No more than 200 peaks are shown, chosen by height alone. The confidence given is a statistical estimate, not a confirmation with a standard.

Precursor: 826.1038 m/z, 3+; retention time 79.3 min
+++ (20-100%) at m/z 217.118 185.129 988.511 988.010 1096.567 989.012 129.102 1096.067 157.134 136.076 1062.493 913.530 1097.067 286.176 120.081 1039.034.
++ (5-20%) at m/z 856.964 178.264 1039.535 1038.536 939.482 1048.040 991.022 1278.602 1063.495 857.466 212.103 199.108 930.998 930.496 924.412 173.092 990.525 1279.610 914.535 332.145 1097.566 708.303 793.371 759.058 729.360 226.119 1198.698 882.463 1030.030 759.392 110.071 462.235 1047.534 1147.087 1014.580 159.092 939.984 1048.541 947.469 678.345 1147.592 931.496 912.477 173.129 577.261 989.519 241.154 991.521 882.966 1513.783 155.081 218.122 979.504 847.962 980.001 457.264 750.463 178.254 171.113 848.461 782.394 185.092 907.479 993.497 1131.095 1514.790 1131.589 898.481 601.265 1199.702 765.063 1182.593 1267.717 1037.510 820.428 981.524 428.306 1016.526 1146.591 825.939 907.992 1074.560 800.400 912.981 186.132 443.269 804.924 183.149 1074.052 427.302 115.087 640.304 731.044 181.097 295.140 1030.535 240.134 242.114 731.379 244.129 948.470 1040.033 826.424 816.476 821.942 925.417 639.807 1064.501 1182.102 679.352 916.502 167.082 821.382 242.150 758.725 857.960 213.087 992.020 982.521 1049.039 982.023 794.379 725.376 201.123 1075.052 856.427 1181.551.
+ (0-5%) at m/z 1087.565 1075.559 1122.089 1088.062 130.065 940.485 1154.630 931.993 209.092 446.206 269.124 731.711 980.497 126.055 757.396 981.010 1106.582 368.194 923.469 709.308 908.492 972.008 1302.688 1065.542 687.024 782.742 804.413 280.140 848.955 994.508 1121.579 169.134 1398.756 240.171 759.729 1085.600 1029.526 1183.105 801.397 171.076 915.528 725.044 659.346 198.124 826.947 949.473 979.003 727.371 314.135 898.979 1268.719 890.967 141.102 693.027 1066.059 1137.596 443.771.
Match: IATPNGVLRIYPGSLMDKAFDPT (99%)
Explained intensity: 48%; From protein: VWFA and cache domain-containing protein 1 (CACHD1, Q5VU97); Residues: 733-755; Protein's organism: Homo sapiens; Measured neutral mass: 2475.290 Da; Stretches of unproven order: G6-V7, L8-Y11, G13-S14, K18-F20, P22-T23
Marked peaks: 120.081 immonium F | 136.076 immonium Y | 155.081 internal-PG | 157.134 a2 | 173.092 internal-AT | 173.129 internal-SL-CO | 185.092 internal-DP-CO | 185.129 b2 | 186.132 b2 13C | 199.108 y2-H2O | 201.123 internal-SL | 212.103 internal-PN | 213.087 internal-DP | 217.118 y2 | 218.122 y2 13C | 242.114 internal-PGS | 244.129 internal-DK | 269.124 internal-PNG | 286.176 b3 | 314.135 y3-H2O | 332.145 y3 | 368.194 internal-PNGV | 446.206 internal-MDKA | 462.235 internal-DKAF | 601.265 internal-PGSLMD | 639.807 y12 2+ | 640.304 y12 2+ 13C | 678.345 y6 | 679.352 y6 13C | 731.044 y20 3+ | 731.379 y20 3+ 13C | 731.711 y20 3+ 13C2 | 793.371 y7 | 794.379 y7 13C | 820.428 precursor-NH3 3+ | 890.967 b17-H2O 2+ | 912.477 y16 2+ | 912.981 y16 2+ 13C | 924.412 y8 | 925.417 y8 13C | 981.524 y18-H2O 2+ | 982.023 y18-H2O 2+ 13C | 982.521 y18-H2O 2+ 13C2 | 990.525 y18 2+ | 991.022 y18 2+ 13C | 991.521 y18 2+ 13C2 | 992.020 y18 2+ 13C3 | 1037.510 y9 | 1038.536 y19-H2O 2+ | 1039.034 y19-H2O 2+ 13C | 1039.535 y19-H2O 2+ 13C2 | 1040.033 y19-H2O 2+ 13C3 | 1047.534 y19 2+ | 1048.040 y19 2+ 13C | 1048.541 y19 2+ 13C2 | 1049.039 y19 2+ 13C3 | 1087.565 y20-NH3 2+ | 1088.062 y20-NH3 2+ 13C | 1096.067 y20 2+ | 1096.567 y20 2+ 13C | 1097.067 y20 2+ 13C2 | 1097.566 y20 2+ 13C3 | 1121.579 b21-H2O 2+ | 1122.089 b21-H2O 2+ 13C | 1137.596 y21-H2O 2+ | 1146.591 y21 2+ | 1147.087 y21 2+ 13C | 1147.592 y21 2+ 13C2 | 1181.551 y11 | 1182.102 y22 2+ | 1182.593 y22 2+ 13C | 1183.105 y22 2+ 13C2 | 1198.698 b11 | 1199.702 b11 13C | 1278.602 y12 | 1279.610 y12 13C

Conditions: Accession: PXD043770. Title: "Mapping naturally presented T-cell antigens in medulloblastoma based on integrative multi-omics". The origin of the sample is Homo sapiens. Sample conditions: material: brain tumor tissue; clinical group: medulloblastoma; extract: HLA class II immunoprecipitation (Tü39 and L243). Data were acquired on peptides that had not been treated with a protease. Spectra from Orbitrap Fusion Lumos, fragmentation method HCD.